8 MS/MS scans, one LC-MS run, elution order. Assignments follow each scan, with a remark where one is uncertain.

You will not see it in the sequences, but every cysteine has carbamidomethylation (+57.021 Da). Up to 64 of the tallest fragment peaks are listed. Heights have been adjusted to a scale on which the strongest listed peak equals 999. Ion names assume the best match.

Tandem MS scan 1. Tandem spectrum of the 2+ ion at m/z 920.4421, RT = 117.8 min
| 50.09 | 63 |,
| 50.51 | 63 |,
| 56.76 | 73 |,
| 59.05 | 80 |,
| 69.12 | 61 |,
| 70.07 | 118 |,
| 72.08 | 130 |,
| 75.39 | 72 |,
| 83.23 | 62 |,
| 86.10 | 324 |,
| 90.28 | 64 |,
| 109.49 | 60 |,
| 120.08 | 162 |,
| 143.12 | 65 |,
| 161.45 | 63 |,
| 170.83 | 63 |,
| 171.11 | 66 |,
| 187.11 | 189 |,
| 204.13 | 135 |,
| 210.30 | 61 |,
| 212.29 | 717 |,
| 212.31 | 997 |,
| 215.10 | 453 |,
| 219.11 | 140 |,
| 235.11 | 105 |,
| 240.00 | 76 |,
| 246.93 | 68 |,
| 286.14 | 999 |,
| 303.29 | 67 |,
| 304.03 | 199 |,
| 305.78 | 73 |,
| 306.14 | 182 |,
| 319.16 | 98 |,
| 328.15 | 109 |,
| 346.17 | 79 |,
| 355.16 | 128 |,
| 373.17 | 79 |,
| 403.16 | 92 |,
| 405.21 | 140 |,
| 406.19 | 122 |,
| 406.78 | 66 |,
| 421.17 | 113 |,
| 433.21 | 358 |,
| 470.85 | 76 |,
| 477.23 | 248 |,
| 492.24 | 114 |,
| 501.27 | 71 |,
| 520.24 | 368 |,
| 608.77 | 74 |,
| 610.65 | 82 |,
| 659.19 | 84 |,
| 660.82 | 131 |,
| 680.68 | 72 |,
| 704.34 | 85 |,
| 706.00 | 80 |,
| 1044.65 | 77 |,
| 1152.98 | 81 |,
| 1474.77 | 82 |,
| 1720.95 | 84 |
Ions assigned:
- b3, 286.14
- b2, 215.10
- b5, 520.24
- b4, 433.21
- immonium L/I, 86.10
- y5, 477.23
- a2, 187.11
- int(AFS), 306.14
- immonium F, 120.08
- a4, 405.21
- int(AF), 219.11
- y2, 204.13
- y14++, 660.82
- immonium V, 72.08
- y4, 406.19
- immonium P, 70.07
- a5, 492.24
- int(FS), 235.11
- y3, 319.16
- y15++, 704.34
- int(VASD), 373.17
- int(VA), 171.11
- int(VA-CO), 143.12
Match: DVAFSPDGGLFASVASDGK, good
Elemental formula: C81H122N20O29; Theoretical neutral mass: 1838.8687 Da; Mass error: +0.5 ppm; Explained intensity: 52%; Backbone bonds with an ion: 8 of 18; Neutral mass: 1838.870 Da; Residues whose order the peaks leave open: D1-V2, P6-V14, G18-K19

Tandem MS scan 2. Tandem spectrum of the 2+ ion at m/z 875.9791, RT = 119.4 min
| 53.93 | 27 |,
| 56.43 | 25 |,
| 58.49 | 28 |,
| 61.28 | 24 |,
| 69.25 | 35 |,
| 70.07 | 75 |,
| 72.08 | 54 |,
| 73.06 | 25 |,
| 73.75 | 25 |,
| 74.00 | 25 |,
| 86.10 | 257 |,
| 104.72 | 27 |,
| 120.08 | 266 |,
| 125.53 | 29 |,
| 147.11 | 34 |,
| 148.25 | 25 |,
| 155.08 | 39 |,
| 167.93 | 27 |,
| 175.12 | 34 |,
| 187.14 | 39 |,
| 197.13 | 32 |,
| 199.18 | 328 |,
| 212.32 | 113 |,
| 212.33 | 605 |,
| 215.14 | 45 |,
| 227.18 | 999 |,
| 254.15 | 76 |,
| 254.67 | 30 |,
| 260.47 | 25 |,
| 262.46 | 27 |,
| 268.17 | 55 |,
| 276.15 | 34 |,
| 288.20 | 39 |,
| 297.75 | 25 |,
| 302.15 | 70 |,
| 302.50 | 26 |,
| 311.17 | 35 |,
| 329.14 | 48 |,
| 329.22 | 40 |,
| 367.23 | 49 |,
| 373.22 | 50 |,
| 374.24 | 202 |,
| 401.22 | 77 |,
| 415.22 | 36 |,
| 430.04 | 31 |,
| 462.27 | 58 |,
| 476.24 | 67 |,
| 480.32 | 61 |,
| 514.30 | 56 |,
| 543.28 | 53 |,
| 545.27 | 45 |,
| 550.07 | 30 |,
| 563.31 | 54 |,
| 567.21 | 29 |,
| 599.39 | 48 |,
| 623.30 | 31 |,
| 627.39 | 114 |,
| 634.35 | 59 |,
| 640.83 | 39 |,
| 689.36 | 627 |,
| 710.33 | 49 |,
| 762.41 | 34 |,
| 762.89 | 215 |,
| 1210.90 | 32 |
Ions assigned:
- b2, 227.18
- y14++, 689.36
- a2, 199.18
- immonium F, 120.08
- immonium L/I, 86.10
- y15++, 762.89
- b3, 374.24
- b6, 627.39
- int(FPGV), 401.22
- int(PGV), 254.15
- immonium P, 70.07
- int(FPG), 302.15
- y6, 634.35
- y4, 462.27
- immonium V, 72.08
- y5, 563.31
- a6, 599.39
- int(PGVGSF), 545.27
- int(PG), 155.08
- y13++, 640.83
- y2, 288.20
- int(PGVG), 311.17
- y7, 762.41
- y1, 175.12
Match: LIFPGVGSFAQATSSLR, firm
Elemental formula: C80H127N21O23; Theoretical neutral mass: 1749.9414 Da; Mass error: +1.3 ppm; Explained intensity: 65%; Backbone bonds with an ion: 10 of 16; Neutral mass: 1749.944 Da; Residues whose order the peaks leave open: G5-V6, G7-A10
Probable co-eluting peptide: LTAEQLSWLSFAEEK (2+), giving y1 147.11, b2 215.14, y2 276.15, b4 415.22, y4 476.24, b5 543.28, y6 710.33

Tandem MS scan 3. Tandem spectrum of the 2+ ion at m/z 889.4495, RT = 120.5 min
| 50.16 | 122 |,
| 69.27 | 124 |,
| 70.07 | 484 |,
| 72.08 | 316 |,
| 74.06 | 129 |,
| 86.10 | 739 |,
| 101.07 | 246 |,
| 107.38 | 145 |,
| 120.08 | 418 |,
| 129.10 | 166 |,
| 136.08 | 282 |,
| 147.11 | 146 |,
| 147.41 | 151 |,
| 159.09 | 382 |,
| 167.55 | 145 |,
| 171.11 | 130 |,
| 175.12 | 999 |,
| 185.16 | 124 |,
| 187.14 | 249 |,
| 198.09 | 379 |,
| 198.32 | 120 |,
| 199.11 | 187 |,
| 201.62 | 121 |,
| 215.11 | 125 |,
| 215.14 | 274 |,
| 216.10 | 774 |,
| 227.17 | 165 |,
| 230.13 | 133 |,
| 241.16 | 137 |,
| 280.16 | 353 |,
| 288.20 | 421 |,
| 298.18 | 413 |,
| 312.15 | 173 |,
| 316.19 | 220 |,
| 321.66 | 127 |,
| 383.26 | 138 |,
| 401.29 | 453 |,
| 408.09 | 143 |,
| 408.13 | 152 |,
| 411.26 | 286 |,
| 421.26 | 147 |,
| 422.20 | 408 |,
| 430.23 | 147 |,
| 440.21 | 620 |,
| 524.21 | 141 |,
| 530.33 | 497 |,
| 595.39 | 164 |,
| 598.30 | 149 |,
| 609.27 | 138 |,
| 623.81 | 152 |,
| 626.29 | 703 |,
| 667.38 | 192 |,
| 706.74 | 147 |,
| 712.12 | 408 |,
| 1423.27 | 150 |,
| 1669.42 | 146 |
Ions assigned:
- y1, 175.12
- immonium L/I, 86.10
- b5, 626.29
- b4, 440.21
- y4, 530.33
- y3, 401.29
- y2, 288.20
- b4-H2O, 422.20
- immonium W, 159.09
- immonium Q, 101.07
- y5, 667.38
- b3, 312.15
- a5, 598.30
- b5-NH3, 609.27
Match: [-17.0265]-QISQWLENEHELLR, firm
Elemental formula: C79H120N22O25; Theoretical neutral mass: 1776.8795 Da; Mass error: +2.8 ppm; Explained intensity: 41%; Backbone bonds with an ion: 8 of 13; Neutral mass: 1776.884 Da; Residues whose order the peaks leave open: Q1-S3, L6-E9

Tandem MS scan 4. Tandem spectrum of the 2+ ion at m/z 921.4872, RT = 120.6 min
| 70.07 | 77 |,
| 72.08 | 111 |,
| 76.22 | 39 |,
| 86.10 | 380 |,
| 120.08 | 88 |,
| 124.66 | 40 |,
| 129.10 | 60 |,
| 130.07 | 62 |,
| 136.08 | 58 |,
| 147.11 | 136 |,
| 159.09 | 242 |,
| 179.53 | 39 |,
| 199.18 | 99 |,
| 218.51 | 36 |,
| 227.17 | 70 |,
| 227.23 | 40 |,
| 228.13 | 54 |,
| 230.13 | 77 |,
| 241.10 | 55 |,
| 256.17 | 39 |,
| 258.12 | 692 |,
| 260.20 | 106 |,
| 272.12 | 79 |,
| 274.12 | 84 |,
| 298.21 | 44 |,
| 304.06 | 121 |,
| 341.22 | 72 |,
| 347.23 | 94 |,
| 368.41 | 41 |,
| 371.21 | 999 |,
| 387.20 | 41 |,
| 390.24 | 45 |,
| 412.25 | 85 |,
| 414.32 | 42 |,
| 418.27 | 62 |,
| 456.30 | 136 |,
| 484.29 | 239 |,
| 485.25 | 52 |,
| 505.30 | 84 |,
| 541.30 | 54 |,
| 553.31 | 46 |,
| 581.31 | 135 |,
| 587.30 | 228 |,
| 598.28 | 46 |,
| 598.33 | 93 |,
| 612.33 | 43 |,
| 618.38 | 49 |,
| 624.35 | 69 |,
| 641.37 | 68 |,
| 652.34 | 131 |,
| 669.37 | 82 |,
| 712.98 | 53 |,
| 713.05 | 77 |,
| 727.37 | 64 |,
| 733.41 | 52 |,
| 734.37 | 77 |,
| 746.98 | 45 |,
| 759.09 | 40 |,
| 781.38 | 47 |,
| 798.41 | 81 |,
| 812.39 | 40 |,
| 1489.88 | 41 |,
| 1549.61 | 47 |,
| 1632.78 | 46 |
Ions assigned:
- b3, 371.21
- b2, 258.12
- immonium L/I, 86.10
- immonium W, 159.09
- b4, 484.29
- y11++, 587.30
- a4, 456.30
- y1, 147.11
- b5-NH3, 581.31
- b6-NH3, 652.34
- immonium V, 72.08
- y2, 260.20
- int(LL-CO), 199.18
- y3, 347.23
- b5, 598.33
- int(ALLN), 412.25
- y5, 505.30
- b6, 669.37
- b7, 798.41
- immonium P, 70.07
- a2, 230.13
- int(LLN), 341.22
- int(LL), 227.17
- a6, 641.37
- y14-H2O++, 727.37
- y4, 418.27
- y1-H2O, 129.10
- int(LN), 228.13
- y7, 733.41
- y6, 618.38
- b7-NH3, 781.38
- int(ALL), 298.21
Match: WALLNAEPDVDLSASLK, firm
Elemental formula: C83H132N20O27; Theoretical neutral mass: 1840.9571 Da; Mass error: +1.5 ppm; Explained intensity: 74%; Backbone bonds with an ion: 13 of 16; Neutral mass: 1840.960 Da; Residues whose order the peaks leave open: W1-A2, P8-V10

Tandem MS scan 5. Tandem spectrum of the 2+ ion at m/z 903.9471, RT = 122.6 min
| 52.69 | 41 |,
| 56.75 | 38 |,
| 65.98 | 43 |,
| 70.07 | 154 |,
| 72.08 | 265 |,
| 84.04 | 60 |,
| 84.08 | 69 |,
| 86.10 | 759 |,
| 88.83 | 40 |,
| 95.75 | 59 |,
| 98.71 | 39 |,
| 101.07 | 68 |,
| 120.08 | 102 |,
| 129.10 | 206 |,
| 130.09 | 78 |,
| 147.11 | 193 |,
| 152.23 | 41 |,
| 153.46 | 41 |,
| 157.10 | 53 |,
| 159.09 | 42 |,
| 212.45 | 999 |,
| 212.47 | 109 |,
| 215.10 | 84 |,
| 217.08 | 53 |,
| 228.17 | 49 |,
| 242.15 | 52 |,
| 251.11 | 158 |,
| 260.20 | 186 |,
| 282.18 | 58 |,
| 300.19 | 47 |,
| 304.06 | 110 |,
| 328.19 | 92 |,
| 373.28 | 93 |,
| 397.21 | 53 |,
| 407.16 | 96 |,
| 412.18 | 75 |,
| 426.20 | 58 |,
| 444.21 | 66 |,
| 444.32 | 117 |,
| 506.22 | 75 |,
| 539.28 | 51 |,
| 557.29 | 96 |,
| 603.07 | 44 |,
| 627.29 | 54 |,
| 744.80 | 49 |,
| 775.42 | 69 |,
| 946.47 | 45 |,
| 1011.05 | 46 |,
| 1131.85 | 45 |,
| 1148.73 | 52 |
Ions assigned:
- immonium L/I, 86.10
- immonium V, 72.08
- y1-H2O, 129.10
- y1, 147.11
- y2, 260.20
- immonium P, 70.07
- y4, 444.32
- y3, 373.28
- b3, 328.19
- b2, 215.10
- y1-NH3, 130.09
- immonium K-NH3, 84.08
- immonium Q, 101.07
- int(DLSQ), 444.21
- immonium Q-NH3, 84.04
- b4-H2O, 397.21
- a3, 300.19
Match: VDLSQCGPM[+15.9949]MLDALIK, tentative; alternatively VDLSQCGPMM[+15.9949]LDALIK, tentative
Neutral mass: 1805.880 Da

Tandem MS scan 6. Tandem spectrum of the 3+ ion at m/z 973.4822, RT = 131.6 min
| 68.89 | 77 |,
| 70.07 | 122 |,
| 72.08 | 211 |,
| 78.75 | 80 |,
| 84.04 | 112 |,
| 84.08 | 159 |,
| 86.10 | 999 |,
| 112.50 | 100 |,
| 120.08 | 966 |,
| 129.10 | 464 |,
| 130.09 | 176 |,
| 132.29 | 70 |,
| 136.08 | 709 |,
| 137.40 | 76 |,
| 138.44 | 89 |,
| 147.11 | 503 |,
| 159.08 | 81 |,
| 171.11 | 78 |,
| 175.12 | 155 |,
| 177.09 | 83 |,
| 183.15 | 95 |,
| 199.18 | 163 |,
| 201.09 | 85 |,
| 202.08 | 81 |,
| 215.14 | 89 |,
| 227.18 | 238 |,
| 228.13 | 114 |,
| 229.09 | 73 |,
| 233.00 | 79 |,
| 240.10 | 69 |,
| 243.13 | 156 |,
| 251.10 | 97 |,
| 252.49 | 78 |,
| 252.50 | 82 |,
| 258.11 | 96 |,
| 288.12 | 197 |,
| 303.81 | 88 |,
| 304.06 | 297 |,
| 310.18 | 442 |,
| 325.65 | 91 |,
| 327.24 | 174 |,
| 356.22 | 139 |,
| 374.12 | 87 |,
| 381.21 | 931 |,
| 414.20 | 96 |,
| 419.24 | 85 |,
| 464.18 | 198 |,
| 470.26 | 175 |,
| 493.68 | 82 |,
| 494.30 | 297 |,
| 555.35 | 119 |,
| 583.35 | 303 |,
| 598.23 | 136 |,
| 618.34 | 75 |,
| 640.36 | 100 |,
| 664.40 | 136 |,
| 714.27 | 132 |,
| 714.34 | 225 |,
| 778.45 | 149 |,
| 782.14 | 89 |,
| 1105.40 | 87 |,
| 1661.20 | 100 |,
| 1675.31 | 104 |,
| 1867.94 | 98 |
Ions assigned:
- immonium L/I, 86.10
- immonium F, 120.08
- y3, 381.21
- immonium Y, 136.08
- y1, 147.11
- y1-H2O, 129.10
- y2, 310.18
- b5, 583.35
- y4, 494.30
- b2, 227.18
- immonium V, 72.08
- int(SNFD), 464.18
- y1-NH3, 130.09
- int(LEQV), 470.26
- a2, 199.18
- immonium K-NH3, 84.08
- int(LE), 243.13
- y7, 778.45
- b3, 356.22
- y6, 664.40
- a5, 555.35
- int(QV), 228.13
- immonium E-H2O, 84.04
- b6, 640.36
- int(EQ), 258.11
- int(EQVG), 414.20
- int(LE-CO), 215.14
- int(AE), 201.09
- int(SN), 202.08
- int(GL), 171.11
- int(EQ-H2O), 240.10
Match: ILEQVGGDQGLSNFDYGFAENGLIAYK, good
Elemental formula: C132H196N32O43; Theoretical neutral mass: 2917.4134 Da; Mass error: +3.9 ppm; Explained intensity: 70%; Backbone bonds with an ion: 10 of 26; Neutral mass: 2917.425 Da; Residues whose order the peaks leave open: Q4-V5, G7-E20, G22-L23

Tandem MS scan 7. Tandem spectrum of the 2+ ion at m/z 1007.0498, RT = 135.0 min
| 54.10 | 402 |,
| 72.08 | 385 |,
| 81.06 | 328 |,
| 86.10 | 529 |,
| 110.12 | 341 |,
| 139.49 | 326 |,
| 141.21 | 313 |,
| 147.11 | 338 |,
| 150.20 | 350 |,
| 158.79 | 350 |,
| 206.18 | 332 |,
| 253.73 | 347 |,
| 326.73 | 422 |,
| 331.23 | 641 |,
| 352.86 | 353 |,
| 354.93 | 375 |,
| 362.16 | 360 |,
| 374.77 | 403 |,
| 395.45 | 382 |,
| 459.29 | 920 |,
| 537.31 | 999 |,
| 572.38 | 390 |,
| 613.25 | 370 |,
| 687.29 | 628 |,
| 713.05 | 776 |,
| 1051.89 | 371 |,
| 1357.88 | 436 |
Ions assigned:
- y5, 459.29
- y3, 331.23
- b7, 687.29
- immonium L/I, 86.10
- y6, 572.38
- immonium V, 72.08
- y1, 147.11
Match: VTDDGQAVIQLETAIGAAIK, good
Elemental formula: C87H149N23O31; Theoretical neutral mass: 2012.0790 Da; Mass error: +3.0 ppm; Explained intensity: 31%; Backbone bonds with an ion: 5 of 19; Neutral mass: 2012.085 Da; Residues whose order the peaks leave open: V1-A7, V8-A14, G16-A17, A18-I19

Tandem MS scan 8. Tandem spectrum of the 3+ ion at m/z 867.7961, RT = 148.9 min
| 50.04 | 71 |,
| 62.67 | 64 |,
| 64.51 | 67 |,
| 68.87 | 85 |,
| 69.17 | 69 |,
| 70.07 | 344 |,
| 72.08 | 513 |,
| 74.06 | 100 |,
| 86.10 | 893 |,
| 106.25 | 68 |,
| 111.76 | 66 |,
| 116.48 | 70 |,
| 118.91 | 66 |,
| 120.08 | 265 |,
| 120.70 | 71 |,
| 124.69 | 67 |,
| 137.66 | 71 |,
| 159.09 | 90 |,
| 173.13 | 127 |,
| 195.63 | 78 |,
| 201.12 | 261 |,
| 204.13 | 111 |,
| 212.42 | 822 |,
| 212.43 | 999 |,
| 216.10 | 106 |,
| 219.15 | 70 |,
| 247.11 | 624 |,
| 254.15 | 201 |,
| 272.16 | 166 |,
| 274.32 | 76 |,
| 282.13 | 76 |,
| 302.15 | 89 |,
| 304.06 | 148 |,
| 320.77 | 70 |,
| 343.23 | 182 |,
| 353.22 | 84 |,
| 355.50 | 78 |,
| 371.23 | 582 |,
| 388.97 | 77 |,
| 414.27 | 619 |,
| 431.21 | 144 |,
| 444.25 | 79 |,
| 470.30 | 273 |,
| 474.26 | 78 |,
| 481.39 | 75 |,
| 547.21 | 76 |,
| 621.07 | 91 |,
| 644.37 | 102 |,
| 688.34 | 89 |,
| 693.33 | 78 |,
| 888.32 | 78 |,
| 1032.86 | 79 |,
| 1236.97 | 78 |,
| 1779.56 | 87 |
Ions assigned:
- immonium L/I, 86.10
- y4, 414.27
- b4, 371.23
- immonium V, 72.08
- immonium P, 70.07
- b5, 470.30
- immonium F, 120.08
- b2, 201.12
- b3-H2O, 254.15
- a4, 343.23
- b3, 272.16
- int(PFW), 431.21
- a2, 173.13
- y2, 204.13
- int(NT), 216.10
- y1++, 74.06
- immonium W, 159.09
- y13++, 688.34
- b4-H2O, 353.22
Match: VTAVVPFWLVNTPDSDITTMPLGK, good
Elemental formula: C120H189N27O35S; Theoretical neutral mass: 2600.3560 Da; Mass error: +4.0 ppm; Explained intensity: 51%; Backbone bonds with an ion: 8 of 23; Neutral mass: 2600.366 Da; Residues whose order the peaks leave open: V1-T2, P6-N11, T12-M20, P21-L22

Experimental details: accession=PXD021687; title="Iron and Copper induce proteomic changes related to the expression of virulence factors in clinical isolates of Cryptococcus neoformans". Source species: Cryptococcus neoformans VNI. The digesting enzyme was trypsin. The peptides were measured on Q Exactive HF.